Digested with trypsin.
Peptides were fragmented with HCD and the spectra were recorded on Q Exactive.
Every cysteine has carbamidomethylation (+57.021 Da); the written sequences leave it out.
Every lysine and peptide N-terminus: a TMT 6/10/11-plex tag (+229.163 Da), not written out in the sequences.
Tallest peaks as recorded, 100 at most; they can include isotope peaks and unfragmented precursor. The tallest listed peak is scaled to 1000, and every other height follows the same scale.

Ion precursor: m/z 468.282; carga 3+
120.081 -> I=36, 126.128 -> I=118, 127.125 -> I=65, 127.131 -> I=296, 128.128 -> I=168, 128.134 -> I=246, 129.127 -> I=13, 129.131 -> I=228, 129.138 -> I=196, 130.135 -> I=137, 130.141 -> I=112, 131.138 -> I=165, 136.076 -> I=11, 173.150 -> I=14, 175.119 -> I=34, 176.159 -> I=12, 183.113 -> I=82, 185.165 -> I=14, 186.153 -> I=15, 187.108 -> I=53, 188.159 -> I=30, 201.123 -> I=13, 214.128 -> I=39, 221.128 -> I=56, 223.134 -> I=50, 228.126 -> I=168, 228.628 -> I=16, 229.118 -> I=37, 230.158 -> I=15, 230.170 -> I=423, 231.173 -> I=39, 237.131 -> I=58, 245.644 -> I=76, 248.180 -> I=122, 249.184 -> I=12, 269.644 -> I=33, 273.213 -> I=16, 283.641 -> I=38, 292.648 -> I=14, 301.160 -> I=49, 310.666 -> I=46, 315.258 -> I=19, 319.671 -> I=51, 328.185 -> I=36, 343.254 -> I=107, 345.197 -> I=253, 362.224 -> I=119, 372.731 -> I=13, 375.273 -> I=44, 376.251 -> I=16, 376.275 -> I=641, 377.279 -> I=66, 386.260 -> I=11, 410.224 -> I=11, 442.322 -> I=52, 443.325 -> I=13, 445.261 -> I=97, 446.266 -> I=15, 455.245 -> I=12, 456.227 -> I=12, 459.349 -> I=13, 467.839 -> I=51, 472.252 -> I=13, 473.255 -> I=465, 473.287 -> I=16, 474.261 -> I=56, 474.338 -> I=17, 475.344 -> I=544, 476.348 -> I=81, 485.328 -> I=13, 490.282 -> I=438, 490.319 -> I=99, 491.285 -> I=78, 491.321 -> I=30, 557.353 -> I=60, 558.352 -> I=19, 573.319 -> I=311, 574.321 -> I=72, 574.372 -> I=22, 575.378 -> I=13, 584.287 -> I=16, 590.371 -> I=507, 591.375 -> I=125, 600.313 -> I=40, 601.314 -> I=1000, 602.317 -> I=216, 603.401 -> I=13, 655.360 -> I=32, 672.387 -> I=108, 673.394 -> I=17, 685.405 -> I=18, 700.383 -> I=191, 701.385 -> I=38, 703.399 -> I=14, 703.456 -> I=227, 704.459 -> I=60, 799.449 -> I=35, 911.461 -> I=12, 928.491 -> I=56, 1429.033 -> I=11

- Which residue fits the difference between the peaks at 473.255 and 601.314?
  The peaks are 128.059 apart, matching glutamine (Q) with residue mass 128.059.

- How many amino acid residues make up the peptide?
  It has 8 residues.

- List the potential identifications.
  1. DQQVLDVK (confidence 0.99)

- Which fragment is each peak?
  - tag reporter, 126.128
- tag reporter, 127.125
- tag reporter, 127.131
- tag reporter, 128.128
- tag reporter, 128.134
- tag reporter, 129.127
- tag reporter, 129.131
- tag reporter, 129.138
- tag reporter, 130.135
- tag reporter, 130.141
- tag reporter, 131.138
- int. LD-CO, 201.123
- int. LD, 229.118
- cleaved tag, 230.170
- cleaved tag iso1, 231.173
- int. VLD, 328.185
- b1, 345.197
- y1, 376.275
- y1 iso1, 377.279
- a2, 445.261
- a2 iso1, 446.266
- b2-H2O, 455.245
- b2-NH3, 456.227
- b2, 473.255
- b2 iso1, 474.261
- y2, 475.344
- y2 iso1, 476.348
- a3, 573.319
- a3 iso1, 574.321
- b3-NH3, 584.287
- y3, 590.371
- y3 iso1, 591.375
- b3, 601.314
- b3 iso1, 602.317
- a4, 672.387
- a4 iso1, 673.394
- b4, 700.383
- b4 iso1, 701.385
- y4, 703.456
- y4 iso1, 704.459
- b6-NH3, 911.461
- b6, 928.491

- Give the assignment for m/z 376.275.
  Assignment for m/z 376.275: y1, i.e. the last residue (K), charge 1+.

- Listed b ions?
  b1, b2, b3, b4 and b6.